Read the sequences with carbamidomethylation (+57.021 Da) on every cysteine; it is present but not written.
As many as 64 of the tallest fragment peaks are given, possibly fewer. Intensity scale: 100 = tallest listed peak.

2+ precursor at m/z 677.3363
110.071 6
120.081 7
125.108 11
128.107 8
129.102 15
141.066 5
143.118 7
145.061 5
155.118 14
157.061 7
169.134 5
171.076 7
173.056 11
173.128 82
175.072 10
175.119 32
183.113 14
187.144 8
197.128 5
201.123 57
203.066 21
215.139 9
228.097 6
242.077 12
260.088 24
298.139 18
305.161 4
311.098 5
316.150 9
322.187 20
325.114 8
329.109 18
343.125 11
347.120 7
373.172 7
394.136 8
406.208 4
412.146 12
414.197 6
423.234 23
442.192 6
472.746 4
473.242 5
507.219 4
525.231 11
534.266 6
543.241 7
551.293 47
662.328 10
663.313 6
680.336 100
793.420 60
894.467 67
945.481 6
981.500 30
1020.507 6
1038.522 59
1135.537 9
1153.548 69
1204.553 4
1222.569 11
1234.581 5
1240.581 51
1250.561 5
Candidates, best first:
#1 LSDGSTIEQTFR (high, 99%)
PTMs: none; Molecular formula: C57H92N16O22; Monoisotopic mass: 1352.6572 Da; Mass error: +0.6 ppm; Cleavages seen: 11 of 11; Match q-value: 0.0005
Fragment annotation:
m/z 120.081: imm F
m/z 145.061: GS internal
m/z 173.056: DG internal
m/z 173.128: a2
m/z 175.072: SD-CO internal
m/z 175.119: y1
m/z 183.113: b2-H2O
m/z 187.144: TI-CO internal
m/z 197.128: TI-H2O internal
m/z 201.123: b2
m/z 203.066: SD internal
m/z 215.139: TI internal
m/z 242.077: SDG-H2O internal
m/z 260.088: SDG internal
m/z 298.139: b3-H2O
m/z 305.161: y2-NH3
m/z 316.150: b3
m/z 322.187: y2
m/z 347.120: SDGS internal
m/z 373.172: b4
m/z 406.208: y3-NH3
m/z 423.234: y3
m/z 442.192: b5-H2O
m/z 534.266: y4-NH3
m/z 543.241: b6-H2O
m/z 551.293: y4
m/z 662.328: y5-H2O
m/z 663.313: y5-NH3
m/z 680.336: y5
m/z 793.420: y6
m/z 894.467: y7
m/z 981.500: y8
m/z 1020.507: y9-H2O
m/z 1038.522: y9
m/z 1135.537: y10-H2O
m/z 1153.548: y10
m/z 1222.569: y11-H2O
m/z 1240.581: y11

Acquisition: Recorded for this sample: organism: SEM1b microbial consortium (Ruminiclostridium thermocellum, Coprothermobacter proteolyticus, Methanothermobacter thermautotrophicus and others); material: cells from culture; medium: spruce cellulose medium; time: 13 h. The peptides result from digestion with trypsin. Setup: Q Exactive, HCD.